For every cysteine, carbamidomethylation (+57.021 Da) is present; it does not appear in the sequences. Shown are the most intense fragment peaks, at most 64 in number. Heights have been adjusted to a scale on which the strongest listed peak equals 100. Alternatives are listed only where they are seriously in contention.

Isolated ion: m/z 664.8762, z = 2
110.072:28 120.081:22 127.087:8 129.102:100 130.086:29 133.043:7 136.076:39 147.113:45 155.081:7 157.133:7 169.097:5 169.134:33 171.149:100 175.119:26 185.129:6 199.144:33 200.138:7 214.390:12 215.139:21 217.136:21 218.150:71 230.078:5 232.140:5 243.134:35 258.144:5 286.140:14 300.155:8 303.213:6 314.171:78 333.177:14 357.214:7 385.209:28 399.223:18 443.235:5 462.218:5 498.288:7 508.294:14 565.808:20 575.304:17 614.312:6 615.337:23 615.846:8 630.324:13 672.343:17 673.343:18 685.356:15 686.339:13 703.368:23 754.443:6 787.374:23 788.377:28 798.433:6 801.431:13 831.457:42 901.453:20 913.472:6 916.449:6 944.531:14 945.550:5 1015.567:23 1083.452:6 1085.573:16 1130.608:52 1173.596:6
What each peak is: y1 +K (147.113) | y2 +A (218.150) | y3 +D (333.177) | y4 +E (462.218) | y5 +I (575.304) | y6 +Q (703.368) | y7 +K (831.457) | y8 +L (944.531) | y9 +A (1015.567) | y9²⁺ (508.294) | y10 +D (1130.608) | y10²⁺ (565.808) | y11²⁺ +V (615.337) | b2 +VV (199.144) | b3 +D (314.171) | b4 +A (385.209) | b5 +L (498.288) | b7 +KQ (754.443) | y1-H2O (129.102) | y1-NH3 (130.086) | y2-H2O (200.138) | y6-H2O (685.356) | y6-NH3 (686.339) | a2 (171.149) | a4 (357.214) | internal-AL-CO (157.133) | internal-AL (185.129) | internal-IE-CO (215.139) | internal-IE (243.134) | internal-VDA (286.140) | internal-DAL (300.155) | internal-VDAL (399.223)
Interpretation: VVDALKQIEDAK
Reliability: 0.99
Alternative assignments: -
PTMs: none
Molecular formula: C58H101N15O20
Calculated mass: 1327.7347 Da
Mass error: +2.3 ppm
Protein: C1q domain-containing protein (DPMN_133676, A0A9D4FUS3)
Protein positions: 5-16
Measured neutral mass: 1327.738 Da
Order not fixed by the main ion series: none

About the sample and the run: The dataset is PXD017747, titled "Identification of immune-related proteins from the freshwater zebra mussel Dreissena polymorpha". Taxonomy: Dreissena polymorpha. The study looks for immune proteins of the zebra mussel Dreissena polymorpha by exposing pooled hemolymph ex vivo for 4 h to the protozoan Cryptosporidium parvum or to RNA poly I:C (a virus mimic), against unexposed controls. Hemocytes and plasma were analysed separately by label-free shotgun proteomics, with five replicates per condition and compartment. Peptides were generated by digestion with trypsin. The peptides were measured on Q Exactive HF.